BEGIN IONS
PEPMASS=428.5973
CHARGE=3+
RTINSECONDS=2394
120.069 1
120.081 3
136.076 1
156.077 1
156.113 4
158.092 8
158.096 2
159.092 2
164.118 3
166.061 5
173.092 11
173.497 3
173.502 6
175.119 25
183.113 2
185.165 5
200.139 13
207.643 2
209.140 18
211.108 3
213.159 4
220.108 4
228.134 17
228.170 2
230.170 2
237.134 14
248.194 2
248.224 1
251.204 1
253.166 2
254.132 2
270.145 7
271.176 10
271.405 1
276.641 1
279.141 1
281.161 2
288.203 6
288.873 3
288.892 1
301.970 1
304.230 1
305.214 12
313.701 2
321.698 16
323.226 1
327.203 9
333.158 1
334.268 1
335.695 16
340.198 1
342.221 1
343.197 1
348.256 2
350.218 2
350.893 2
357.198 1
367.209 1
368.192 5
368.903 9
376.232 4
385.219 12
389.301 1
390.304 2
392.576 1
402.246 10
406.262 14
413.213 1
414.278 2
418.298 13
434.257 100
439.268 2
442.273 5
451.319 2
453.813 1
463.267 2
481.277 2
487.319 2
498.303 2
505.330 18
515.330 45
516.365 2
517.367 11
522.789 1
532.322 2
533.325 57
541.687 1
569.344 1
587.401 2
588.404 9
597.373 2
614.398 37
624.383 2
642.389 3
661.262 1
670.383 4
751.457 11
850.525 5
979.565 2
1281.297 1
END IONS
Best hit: (+304.21)-EVHVLNLR [confident, 99%]
Modified residues: a TMTpro tag on the N-terminus
Molecular formula: C51[13C]7H99N15[15N]2O15
Mass error: +1.4 ppm
Explained intensity: 70%
Cleavages seen: 7 of 7
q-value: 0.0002
Observed mass: 1282.770 Da
Residues the ladder does not order: none
Assignments: 434.257 = b(1), 533.325 = b(2), 515.330 = y(4), 614.398 = y(5), 175.119 = y(1), 209.140 = internal-VH-CO, 505.330 = a(2), 228.134 = internal-LN, 335.695 = b(3)++, 237.134 = internal-VH, 406.262 = a(1), 200.139 = internal-LN-CO, 305.214 = cleaved tag, 385.219 = y(3)-NH3, 751.457 = y(6), 402.246 = y(3), 271.176 = y(2)-NH3, 327.203 = internal-VLN, 158.092 = y(1)-NH3, 288.203 = y(2), 185.165 = internal-VL-CO, 850.525 = y(7), 376.232 = y(6)++, 213.159 = internal-VL, 670.383 = b(3), 642.389 = a(3), 498.303 = y(4)-NH3, 350.218 = internal-HVL, 597.373 = y(5)-NH3

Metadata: Source species: Rattus norvegicus. The sample: material: whole brain. Proteins were proteolysed with trypsin. Mass spectrometer Orbitrap Fusion, fragmentation HCD.